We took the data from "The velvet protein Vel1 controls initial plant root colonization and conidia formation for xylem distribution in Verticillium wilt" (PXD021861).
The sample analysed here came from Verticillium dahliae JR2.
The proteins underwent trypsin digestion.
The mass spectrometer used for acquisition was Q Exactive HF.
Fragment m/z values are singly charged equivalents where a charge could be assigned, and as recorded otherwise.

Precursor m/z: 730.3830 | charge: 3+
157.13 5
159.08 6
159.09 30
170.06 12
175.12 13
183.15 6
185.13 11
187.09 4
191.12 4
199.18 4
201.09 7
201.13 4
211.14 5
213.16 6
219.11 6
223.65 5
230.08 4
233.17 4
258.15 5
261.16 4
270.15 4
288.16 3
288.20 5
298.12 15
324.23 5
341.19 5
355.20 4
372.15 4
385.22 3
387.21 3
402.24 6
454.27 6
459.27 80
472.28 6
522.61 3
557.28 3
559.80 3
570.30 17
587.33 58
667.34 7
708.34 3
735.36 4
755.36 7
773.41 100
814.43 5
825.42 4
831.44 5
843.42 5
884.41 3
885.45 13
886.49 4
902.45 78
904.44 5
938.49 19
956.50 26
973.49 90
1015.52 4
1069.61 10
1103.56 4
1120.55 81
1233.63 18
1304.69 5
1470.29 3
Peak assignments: y(6) = 773.41; y(8) = 973.49; y(9) = 1120.55; y(4) = 459.27; y(7) = 902.45; y(5) = 587.33; imm(W) = 159.09; b(10) = 956.50; b(10)-H2O = 938.49; y(10) = 1233.63; y(5)-NH3 = 570.30; y(1) = 175.12; b(9) = 885.45; b(2) = 185.13; AE internal = 201.09; AS internal = 159.08; FA internal = 219.11; y(3) = 402.24; b(5)-H2O = 454.27; b(5) = 472.28; VL internal = 213.16; a(2) = 157.13; b(8) = 814.43; y(2) = 288.20; y(11) = 1304.69; b(4)-H2O = 355.20; NDAA internal = 372.15; LF internal = 261.16; ND internal = 230.08; FA-CO internal = 191.12; TV internal = 201.13; LF-CO internal = 233.17; y(3)-NH3 = 385.22; y(6)++ = 387.21
Sequences that fit:
1) IASTVLNDAALFAEWQGNLR - 0.99
Modified residues: none; Molecular formula: C98H153N27O30; Monoisotopic mass: 2188.1277 Da; Bond coverage: 14 of 19; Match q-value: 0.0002; Measured neutral mass: 2188.127 Da; Order not fixed by the main ion series: I1-A2, S3-V5, L6-D8